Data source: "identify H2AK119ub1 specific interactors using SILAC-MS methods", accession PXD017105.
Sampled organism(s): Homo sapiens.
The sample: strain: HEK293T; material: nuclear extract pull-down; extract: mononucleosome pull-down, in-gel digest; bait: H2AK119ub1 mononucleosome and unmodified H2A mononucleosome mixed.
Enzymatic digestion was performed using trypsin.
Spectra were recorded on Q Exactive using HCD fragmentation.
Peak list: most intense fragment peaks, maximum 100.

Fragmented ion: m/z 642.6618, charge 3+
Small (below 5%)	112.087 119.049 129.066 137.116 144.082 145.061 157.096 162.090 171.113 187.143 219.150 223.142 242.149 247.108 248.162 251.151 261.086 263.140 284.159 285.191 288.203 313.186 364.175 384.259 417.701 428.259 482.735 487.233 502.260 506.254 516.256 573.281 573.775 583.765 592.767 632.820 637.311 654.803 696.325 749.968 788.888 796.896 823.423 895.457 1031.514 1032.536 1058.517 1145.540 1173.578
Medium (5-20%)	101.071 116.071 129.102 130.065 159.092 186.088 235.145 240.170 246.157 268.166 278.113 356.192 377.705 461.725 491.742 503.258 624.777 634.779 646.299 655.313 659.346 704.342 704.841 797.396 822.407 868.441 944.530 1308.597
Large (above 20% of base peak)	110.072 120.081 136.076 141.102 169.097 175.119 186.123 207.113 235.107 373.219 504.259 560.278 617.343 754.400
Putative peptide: SFVK[+57.0215]VYNYNHLMPTR
Confidence: good, 90%
Mass error: +0.9 ppm; Intensity explained: 60%; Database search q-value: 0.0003; Source protein: Large ribosomal subunit protein eL27 (RPL27, P61353); Protein's organism: Homo sapiens; Measured neutral mass: 1924.964 Da
Assignments:
110.07	imm. H
112.09	imm. R-NH3
120.08	imm. F
136.08	imm. Y
175.12	y1
207.11	a2
235.11	b2
235.15	VY-CO internal
251.15	HL internal
263.14	VY internal
278.11	YN internal
285.19	VK[+57.0215] internal
356.19	y3-NH3
373.22	y3
377.71	y6++
384.26	VK[+57.0215]V internal
487.23	y4-NH3
502.26	b4-NH3
504.26	y4
516.26	y8++
573.28	y9++
617.34	y5
646.30	y10-NH3++
654.80	y10++
655.31	b10++
704.34	y11++
704.84	y11++ 13C
754.40	y6
796.90	y12++
868.44	y7
895.46	b7
1031.51	y8
1058.52	b8
1145.54	y9
1308.60	y10